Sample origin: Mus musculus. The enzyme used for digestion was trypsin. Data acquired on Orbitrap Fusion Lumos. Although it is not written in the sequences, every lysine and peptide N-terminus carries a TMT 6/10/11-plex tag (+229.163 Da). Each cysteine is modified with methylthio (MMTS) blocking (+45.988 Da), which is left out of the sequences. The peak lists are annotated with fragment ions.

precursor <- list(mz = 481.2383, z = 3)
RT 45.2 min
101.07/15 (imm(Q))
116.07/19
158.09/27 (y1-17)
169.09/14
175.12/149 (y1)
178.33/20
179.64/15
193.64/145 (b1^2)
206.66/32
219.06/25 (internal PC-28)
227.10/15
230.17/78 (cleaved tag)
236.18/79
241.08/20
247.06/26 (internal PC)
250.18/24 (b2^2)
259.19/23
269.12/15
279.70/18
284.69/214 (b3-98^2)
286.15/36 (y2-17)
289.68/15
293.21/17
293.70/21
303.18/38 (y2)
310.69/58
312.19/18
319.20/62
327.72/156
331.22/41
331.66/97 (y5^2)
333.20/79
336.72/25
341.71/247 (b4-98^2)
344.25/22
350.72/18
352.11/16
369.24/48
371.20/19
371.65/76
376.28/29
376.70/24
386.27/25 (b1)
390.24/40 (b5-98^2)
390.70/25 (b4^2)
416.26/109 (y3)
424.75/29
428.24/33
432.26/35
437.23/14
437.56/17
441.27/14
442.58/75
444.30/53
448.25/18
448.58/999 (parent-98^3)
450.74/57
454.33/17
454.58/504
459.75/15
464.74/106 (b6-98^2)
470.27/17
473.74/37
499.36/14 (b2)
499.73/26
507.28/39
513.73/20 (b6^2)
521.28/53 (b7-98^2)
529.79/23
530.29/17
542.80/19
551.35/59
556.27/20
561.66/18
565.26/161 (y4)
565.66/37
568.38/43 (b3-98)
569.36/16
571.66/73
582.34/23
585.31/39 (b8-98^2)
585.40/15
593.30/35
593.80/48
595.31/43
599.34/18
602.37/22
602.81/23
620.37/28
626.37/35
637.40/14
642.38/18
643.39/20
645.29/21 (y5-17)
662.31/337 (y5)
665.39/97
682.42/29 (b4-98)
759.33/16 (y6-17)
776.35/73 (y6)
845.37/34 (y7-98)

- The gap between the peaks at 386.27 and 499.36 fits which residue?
  Gap of 113.09 observed, consistent with residue mass 113.08 for leucine or isoleucine (L/I).

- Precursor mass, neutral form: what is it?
  It is 1440.693 Da, since (m/z − 1.00728) × 3 gives that value.

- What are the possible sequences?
  1. RLS(+79.97)NPCIQR - 99%

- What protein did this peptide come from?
  Pleckstrin homology domain-containing family A member 1 (Plekha1, Q8BUL6), residues 306 to 314.

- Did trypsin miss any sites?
  1: after R1.

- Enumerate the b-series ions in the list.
  b1, b2, b4 and b6.